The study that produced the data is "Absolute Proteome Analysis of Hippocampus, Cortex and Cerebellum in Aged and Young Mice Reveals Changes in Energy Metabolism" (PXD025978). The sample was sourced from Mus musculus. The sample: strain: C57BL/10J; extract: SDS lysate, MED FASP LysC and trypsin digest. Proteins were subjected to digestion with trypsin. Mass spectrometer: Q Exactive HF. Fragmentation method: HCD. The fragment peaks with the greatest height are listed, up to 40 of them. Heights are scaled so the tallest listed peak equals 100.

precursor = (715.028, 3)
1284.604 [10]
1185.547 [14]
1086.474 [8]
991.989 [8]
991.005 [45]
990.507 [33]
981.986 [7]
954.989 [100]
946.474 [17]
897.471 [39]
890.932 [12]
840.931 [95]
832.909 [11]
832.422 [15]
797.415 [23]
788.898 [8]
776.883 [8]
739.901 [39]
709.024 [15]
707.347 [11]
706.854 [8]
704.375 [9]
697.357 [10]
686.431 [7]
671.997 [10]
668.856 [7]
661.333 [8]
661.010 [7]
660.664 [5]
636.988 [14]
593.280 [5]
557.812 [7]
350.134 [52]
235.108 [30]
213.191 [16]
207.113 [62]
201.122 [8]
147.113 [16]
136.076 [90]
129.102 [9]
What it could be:
1) YADLSDAANRNHEALRQAK, firm
PTMs: none
Calculated monoisotopic mass: 2142.0566 Da
Explained intensity: 80%
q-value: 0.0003
Taxon: Mus musculus
Observed mass: 2142.062 Da
Peak annotations: 129.102 = y1-H2O, 136.076 = imm(Y), 147.113 = y1, 201.122 = y2-NH3, 207.113 = a2, 235.108 = b2, 350.134 = b3, 686.431 = y6, 704.375 = y12++, 709.024 = precursor-H2O+++, 739.901 = y13++, 788.898 = y14-NH3++, 797.415 = y14++, 832.422 = y15-NH3++, 840.931 = y15++, 897.471 = y16++, 946.474 = y17-NH3++, 954.989 = y17++, 981.986 = y18-NH3++, 990.507 = y18++, 991.005 = y18++ M+1